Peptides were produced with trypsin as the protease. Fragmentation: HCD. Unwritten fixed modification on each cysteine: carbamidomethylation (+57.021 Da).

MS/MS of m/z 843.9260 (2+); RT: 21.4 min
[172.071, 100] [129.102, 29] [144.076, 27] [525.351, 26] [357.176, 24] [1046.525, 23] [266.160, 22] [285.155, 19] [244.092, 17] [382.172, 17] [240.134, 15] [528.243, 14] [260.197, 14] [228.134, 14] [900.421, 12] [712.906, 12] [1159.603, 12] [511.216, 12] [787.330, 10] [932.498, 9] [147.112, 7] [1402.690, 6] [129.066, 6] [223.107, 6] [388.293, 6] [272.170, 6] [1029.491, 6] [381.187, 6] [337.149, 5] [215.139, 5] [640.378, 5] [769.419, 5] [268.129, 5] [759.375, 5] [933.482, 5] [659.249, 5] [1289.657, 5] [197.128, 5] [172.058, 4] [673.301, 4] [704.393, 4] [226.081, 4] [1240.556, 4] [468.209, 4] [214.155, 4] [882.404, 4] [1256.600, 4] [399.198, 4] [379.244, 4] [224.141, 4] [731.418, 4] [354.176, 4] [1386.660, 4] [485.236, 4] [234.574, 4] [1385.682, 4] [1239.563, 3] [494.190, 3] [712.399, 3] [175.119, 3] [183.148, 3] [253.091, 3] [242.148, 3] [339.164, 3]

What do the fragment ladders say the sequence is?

From precursor m/z 843.9260 and charge 2+, the neutral mass comes to 1685.837 Da.

Beginning at water plus a proton (19.018), read the y ions from the C-terminus:
y1 147.112: +128.094 = K
y2 260.197: +113.085 = L/I
y3 388.293: +128.096 = K
y4 525.351: +137.058 = H
y5 640.378: +115.027 = D
y6 769.419: +129.041 = E
y8 1046.525: +277.106 = a gap (could be N + Y, in either order)
y9 1159.603: +113.078 = L/I
y11 1402.690: +243.087 = a gap (could be D + Q, or E + N, or G + W, in either order)
Last y ion to MH+: 284.15 = a gap (could be Q + R, in either order)

We read the b series from the N-terminus, starting from a proton (1.007):
b? 172.071: +171.064 = a gap (could be G + N, in either order)
b? 285.155: +113.084 = L/I
b? 399.198: +114.043 = N
b? 528.243: +129.045 = E

These steps get as far as [171.064]LNEL[277.106]EDHKLK, leaving the gaps open. L stands for leucine or isoleucine, which have the same mass.

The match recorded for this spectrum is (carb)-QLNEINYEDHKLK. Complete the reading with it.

171.064 Da is (carb)-Q, whose residues add up to 171.064.
277.106 Da is NY, whose residues add up to 277.106.
Calculated mass 1685.837 Da; observed 1685.837 Da.

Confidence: 0.99
Assignments: 147.112 y1, 260.197 y2, 388.293 y3, 525.351 y4, 640.378 y5, 769.419 y6, 1046.525 y8, 1159.603 y9, 1402.690 y11, 172.071 b1, 285.155 b2, 399.198 b3, 528.243 b4, 129.102 y1-H2O, 1029.491 y8-NH3, 1385.682 y11-NH3, 268.129 b2-NH3, 381.187 b3-H2O, 382.172 b3-NH3, 511.216 b4-NH3, 900.421 b7-H2O, 144.076 a1, 226.081 internal NE-H2O, 228.134 internal LN, 244.092 internal NE, 253.091 internal DH, 266.160 internal HK, 339.164 internal LNE-H2O, 357.176 internal LNE, 379.244 internal HKL